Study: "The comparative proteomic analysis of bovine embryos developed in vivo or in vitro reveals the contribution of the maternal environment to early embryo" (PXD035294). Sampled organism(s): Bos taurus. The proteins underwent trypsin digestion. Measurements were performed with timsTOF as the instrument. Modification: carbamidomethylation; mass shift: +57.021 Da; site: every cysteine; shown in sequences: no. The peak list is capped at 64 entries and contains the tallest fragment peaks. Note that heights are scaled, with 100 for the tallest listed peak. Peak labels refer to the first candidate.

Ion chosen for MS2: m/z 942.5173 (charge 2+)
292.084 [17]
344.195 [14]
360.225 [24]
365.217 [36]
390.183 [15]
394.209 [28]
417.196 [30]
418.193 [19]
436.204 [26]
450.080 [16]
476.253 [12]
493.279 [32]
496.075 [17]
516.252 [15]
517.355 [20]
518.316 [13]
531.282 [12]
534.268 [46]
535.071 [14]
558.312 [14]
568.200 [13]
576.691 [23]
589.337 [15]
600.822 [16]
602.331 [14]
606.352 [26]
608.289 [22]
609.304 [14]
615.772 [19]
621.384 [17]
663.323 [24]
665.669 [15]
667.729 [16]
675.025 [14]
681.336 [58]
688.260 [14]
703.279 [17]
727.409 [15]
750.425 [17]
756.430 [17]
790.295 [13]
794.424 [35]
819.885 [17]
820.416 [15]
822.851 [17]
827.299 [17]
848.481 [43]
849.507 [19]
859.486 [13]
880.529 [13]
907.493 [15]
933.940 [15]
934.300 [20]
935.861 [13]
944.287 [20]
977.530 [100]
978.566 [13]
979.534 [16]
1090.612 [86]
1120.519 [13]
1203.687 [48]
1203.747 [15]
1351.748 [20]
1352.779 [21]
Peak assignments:
365.217,y3
493.279,y4
606.352,y5
848.481,y7
977.530,y8
1090.612,y9
1203.687,y10
534.268,b4
681.336,b5
794.424,b6
907.493,b7
476.253,y4-NH3
589.337,y5-NH3
417.196,b3-H2O
516.252,b4-H2O
663.323,b5-H2O
360.225,int VFL
394.209,int FVF
ID: WTFVFLLEELLQAFK - 0.99
Elemental formula: C95H138N18O22
Theoretical neutral mass: 1883.0233 Da
Share of listed intensity explained: 47%
Bond coverage: 8 of 14
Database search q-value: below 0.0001
Organism: Bos taurus
Residues the ladder does not order: W1-V4, E9-L10, A13-K15